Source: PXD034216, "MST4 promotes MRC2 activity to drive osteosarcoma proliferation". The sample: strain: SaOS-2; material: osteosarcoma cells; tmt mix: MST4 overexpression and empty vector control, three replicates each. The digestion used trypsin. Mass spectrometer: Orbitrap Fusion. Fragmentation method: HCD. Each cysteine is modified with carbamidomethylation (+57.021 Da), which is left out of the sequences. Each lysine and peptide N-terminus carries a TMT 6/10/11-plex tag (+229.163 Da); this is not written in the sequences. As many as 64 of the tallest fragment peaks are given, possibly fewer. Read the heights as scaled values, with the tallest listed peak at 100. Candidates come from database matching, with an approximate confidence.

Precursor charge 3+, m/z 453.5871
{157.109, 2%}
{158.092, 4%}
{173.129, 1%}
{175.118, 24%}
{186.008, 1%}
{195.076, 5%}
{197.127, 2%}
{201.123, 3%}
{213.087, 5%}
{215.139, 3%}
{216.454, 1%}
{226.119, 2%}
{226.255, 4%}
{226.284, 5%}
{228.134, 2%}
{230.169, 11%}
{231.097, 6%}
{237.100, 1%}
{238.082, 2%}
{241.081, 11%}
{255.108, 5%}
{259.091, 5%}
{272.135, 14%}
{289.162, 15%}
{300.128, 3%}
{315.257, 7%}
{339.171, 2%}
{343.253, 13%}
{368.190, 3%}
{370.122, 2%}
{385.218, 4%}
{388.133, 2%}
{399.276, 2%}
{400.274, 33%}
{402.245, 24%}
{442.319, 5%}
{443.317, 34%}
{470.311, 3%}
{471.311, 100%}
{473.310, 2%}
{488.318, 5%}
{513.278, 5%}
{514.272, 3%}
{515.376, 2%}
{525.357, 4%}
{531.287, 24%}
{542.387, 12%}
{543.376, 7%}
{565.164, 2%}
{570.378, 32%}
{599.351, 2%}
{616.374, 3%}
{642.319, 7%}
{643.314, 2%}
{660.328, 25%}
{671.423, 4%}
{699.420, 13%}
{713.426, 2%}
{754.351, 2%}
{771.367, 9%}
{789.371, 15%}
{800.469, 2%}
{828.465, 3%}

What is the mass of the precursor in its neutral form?
Neutral mass = 3 × (m/z − 1.00728) = 1357.739 Da.

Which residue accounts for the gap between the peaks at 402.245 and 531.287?
The gap amounts to 129.042; the matching residue is glutamate (E) at residue mass 129.043.

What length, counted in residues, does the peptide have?
It has 10 residues.

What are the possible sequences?
IGAVEEELNR, 99%

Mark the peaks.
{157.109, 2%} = y1-H2O
{158.092, 4%} = y1-NH3
{173.129, 1%} = unassigned
{175.118, 24%} = y1
{186.008, 1%} = unassigned
{195.076, 5%} = unassigned
{197.127, 2%} = unassigned
{201.123, 3%} = unassigned
{213.087, 5%} = unassigned
{215.139, 3%} = unassigned
{216.454, 1%} = unassigned
{226.119, 2%} = unassigned
{226.255, 4%} = unassigned
{226.284, 5%} = unassigned
{228.134, 2%} = int LN
{230.169, 11%} = whole tag
{231.097, 6%} = int EE-CO
{237.100, 1%} = unassigned
{238.082, 2%} = unassigned
{241.081, 11%} = int EE-H2O
{255.108, 5%} = unassigned
{259.091, 5%} = int EE
{272.135, 14%} = y2-NH3
{289.162, 15%} = y2
{300.128, 3%} = unassigned
{315.257, 7%} = a1
{339.171, 2%} = unassigned
{343.253, 13%} = b1
{368.190, 3%} = unassigned
{370.122, 2%} = int EEE-H2O
{385.218, 4%} = y3-NH3
{388.133, 2%} = int EEE
{399.276, 2%} = unassigned
{400.274, 33%} = b2
{402.245, 24%} = y3
{442.319, 5%} = unassigned
{443.317, 34%} = a3
{470.311, 3%} = unassigned
{471.311, 100%} = b3
{473.310, 2%} = unassigned
{488.318, 5%} = unassigned
{513.278, 5%} = y4-H2O
{514.272, 3%} = unassigned
{515.376, 2%} = unassigned
{525.357, 4%} = unassigned
{531.287, 24%} = y4
{542.387, 12%} = a4
{543.376, 7%} = unassigned
{565.164, 2%} = unassigned
{570.378, 32%} = b4
{599.351, 2%} = unassigned
{616.374, 3%} = unassigned
{642.319, 7%} = y5-H2O
{643.314, 2%} = unassigned
{660.328, 25%} = y5
{671.423, 4%} = a5
{699.420, 13%} = b5
{713.426, 2%} = unassigned
{754.351, 2%} = unassigned
{771.367, 9%} = y6-H2O
{789.371, 15%} = y6
{800.469, 2%} = a6
{828.465, 3%} = b6